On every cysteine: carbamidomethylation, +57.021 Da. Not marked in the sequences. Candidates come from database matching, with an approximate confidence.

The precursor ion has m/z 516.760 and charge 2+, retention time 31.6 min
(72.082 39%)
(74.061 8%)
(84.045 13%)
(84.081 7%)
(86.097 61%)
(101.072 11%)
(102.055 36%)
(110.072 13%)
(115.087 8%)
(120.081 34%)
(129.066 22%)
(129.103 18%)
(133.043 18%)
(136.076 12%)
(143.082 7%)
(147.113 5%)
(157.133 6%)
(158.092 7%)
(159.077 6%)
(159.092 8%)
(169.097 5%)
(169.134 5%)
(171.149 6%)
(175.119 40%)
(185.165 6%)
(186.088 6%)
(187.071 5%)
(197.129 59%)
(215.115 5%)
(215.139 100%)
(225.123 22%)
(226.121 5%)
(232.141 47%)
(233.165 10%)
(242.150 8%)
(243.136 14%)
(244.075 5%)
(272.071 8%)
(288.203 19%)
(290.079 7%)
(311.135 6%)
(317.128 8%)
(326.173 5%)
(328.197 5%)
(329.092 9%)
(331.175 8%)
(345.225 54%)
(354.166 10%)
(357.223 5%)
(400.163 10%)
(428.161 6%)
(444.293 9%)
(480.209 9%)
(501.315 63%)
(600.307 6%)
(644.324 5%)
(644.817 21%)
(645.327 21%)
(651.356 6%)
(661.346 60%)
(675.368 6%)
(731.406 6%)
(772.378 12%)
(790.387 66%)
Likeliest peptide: EIECGVLGR
Confidence: 99%
Mods: only the fixed ones; Intensity explained: 63%; Bonds covered: 7 of 8; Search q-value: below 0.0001; From protein: D-alanine--D-alanine ligase (ddlA, Q0RDM2); Residues: 233-241; Measured neutral mass: 1031.505 Da; Residues whose order the peaks leave open: E1-I2
Assignments:
(72.082 39%) Imm-V
(74.061 8%) ?
(84.045 13%) Imm-E-H2O
(84.081 7%) ?
(86.097 61%) Imm-L/I
(101.072 11%) ?
(102.055 36%) a1+
(110.072 13%) ?
(115.087 8%) ?
(120.081 34%) ?
(129.066 22%) ?
(129.103 18%) ?
(133.043 18%) Imm-C(cam)
(136.076 12%) ?
(143.082 7%) ?
(147.113 5%) ?
(157.133 6%) ?
(158.092 7%) y1-NH3+
(159.077 6%) ?
(159.092 8%) ?
(169.097 5%) ?
(169.134 5%) ?
(171.149 6%) ?
(175.119 40%) y1+
(185.165 6%) ?
(186.088 6%) ?
(187.071 5%) ?
(197.129 59%) ?
(215.115 5%) y2-NH3+
(215.139 100%) a2+
(225.123 22%) b2-H2O+
(226.121 5%) ?
(232.141 47%) y2+
(233.165 10%) ?
(242.150 8%) ?
(243.136 14%) b2+
(244.075 5%) ?
(272.071 8%) internal EC-H2O
(288.203 19%) ?
(290.079 7%) internal EC
(311.135 6%) ?
(317.128 8%) internal CGV
(326.173 5%) ?
(328.197 5%) y3-NH3+
(329.092 9%) ?
(331.175 8%) y6++
(345.225 54%) y3+
(354.166 10%) b3-H2O+
(357.223 5%) ?
(400.163 10%) ?
(428.161 6%) ?
(444.293 9%) y4+
(480.209 9%) ?
(501.315 63%) y5+
(600.307 6%) ?
(644.324 5%) y6-NH3+
(644.817 21%) ?
(645.327 21%) ?
(651.356 6%) ?
(661.346 60%) y6+
(675.368 6%) ?
(731.406 6%) ?
(772.378 12%) y7-H2O+
(790.387 66%) y7+

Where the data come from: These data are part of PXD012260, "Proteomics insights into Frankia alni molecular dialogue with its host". Source organism: Frankia alni ACN14a. Sample details: strain: ACN14a. Protein digestion was performed with trypsin. Note that the instrument was Q Exactive.